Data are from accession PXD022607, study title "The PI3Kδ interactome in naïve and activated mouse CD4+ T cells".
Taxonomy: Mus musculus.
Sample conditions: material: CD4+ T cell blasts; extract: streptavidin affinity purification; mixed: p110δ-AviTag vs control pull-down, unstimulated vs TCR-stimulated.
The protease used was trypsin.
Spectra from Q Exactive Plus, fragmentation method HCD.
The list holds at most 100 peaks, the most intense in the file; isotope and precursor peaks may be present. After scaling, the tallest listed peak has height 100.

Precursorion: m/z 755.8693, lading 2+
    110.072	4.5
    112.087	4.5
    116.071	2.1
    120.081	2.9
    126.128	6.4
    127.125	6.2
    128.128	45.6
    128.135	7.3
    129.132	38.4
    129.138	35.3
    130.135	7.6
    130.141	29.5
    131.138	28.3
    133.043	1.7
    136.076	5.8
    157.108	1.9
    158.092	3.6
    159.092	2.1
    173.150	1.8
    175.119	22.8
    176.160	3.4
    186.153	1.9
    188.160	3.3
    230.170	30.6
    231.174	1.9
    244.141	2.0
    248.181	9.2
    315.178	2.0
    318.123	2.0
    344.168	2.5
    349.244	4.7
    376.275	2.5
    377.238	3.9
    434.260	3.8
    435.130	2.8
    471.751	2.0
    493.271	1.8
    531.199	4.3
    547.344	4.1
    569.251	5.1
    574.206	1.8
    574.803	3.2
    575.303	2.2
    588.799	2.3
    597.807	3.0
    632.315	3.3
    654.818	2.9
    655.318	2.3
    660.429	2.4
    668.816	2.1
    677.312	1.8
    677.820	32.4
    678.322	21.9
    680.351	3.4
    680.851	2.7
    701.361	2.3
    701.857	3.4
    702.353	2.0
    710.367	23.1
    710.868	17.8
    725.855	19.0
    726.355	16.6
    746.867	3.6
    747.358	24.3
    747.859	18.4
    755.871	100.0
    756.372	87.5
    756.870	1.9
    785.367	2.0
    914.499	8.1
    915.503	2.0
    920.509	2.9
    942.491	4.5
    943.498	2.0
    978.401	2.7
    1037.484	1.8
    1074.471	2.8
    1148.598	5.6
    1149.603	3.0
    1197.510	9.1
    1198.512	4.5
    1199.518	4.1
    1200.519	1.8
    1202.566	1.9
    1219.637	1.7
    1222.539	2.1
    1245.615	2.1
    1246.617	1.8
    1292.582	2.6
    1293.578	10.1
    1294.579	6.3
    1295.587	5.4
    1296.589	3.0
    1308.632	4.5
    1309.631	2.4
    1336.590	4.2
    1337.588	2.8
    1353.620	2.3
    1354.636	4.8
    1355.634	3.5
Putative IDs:
#1 (+229.16)-FGLIMEAYC(+57.02)R with a sodium ion in place of a proton (+21.982 Da) (unlocalised): strong
Precursor neutral mass: 1509.724 Da
Fragment annotation:
imm(R-NH3): 112.087
imm(F): 120.081
tag reporter: 126.128
tag reporter: 127.125
tag reporter: 128.128
tag reporter: 128.135
tag reporter: 129.132
tag reporter: 129.138
tag reporter: 130.135
tag reporter: 130.141
tag reporter: 131.138
imm(C(cam)): 133.043
imm(Y): 136.076
y1-H2O: 157.108
y1-NH3: 158.092
y1: 175.119
tag ion: 230.170
tag ion iso1: 231.174
y2-NH3: 318.123
a1: 349.244
b1: 377.238
b2: 434.260
b3: 547.344
y4: 569.251
b4: 660.429
precursor-H2O++: 746.867
precursor-NH3++: 747.358
precursor-NH3++ iso1: 747.859
precursor++: 755.871
precursor++ iso1: 756.372
precursor++ iso2: 756.870
a6: 914.499
a6 iso1: 915.503
b6: 942.491
b6 iso1: 943.498